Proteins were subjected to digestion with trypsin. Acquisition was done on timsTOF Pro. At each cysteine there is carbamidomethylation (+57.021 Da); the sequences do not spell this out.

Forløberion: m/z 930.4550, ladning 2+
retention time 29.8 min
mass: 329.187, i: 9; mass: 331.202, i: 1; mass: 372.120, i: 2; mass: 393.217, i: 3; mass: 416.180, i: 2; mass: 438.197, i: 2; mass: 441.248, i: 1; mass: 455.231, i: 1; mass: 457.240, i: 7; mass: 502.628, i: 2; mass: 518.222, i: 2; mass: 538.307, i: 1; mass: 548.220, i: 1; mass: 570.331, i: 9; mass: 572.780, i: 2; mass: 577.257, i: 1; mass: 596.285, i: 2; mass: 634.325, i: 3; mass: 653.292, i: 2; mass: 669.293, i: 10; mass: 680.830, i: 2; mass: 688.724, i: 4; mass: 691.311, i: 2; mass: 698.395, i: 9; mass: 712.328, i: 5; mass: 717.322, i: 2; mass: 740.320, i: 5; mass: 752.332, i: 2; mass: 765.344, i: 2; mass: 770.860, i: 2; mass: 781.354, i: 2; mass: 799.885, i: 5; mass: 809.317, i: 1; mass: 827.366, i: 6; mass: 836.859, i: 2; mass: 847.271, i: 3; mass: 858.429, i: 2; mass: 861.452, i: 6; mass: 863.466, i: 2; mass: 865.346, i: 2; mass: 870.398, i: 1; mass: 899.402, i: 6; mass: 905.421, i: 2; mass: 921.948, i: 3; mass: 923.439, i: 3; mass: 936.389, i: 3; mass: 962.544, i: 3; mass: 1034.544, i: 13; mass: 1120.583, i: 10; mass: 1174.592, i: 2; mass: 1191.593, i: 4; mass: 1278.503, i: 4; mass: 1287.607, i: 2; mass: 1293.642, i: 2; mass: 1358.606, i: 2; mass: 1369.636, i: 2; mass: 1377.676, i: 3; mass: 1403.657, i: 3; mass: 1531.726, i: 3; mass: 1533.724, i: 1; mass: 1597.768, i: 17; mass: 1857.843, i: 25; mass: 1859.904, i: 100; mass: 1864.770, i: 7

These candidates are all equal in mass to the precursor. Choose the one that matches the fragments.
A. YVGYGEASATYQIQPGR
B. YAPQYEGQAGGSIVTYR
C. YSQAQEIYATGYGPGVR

Selected: A, YVGYGEASATYQIQPGR.

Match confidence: 99%
Fragment matches: 329.187 = y3 | 570.331 = y5 | 669.293 = b6 | 680.830 = y13-NH3++ | 698.395 = y6 | 712.328 = a7 | 740.320 = b7 | 770.860 = y14++ | 827.366 = b8 | 861.452 = y7 | 921.948 = precursor-NH3++ | 1120.583 = y10 | 1174.592 = y11-NH3 | 1191.593 = y11 | 1377.676 = y13 | 1403.657 = b13 | 1531.726 = b14 | 1597.768 = y15 | 1859.904 = precursor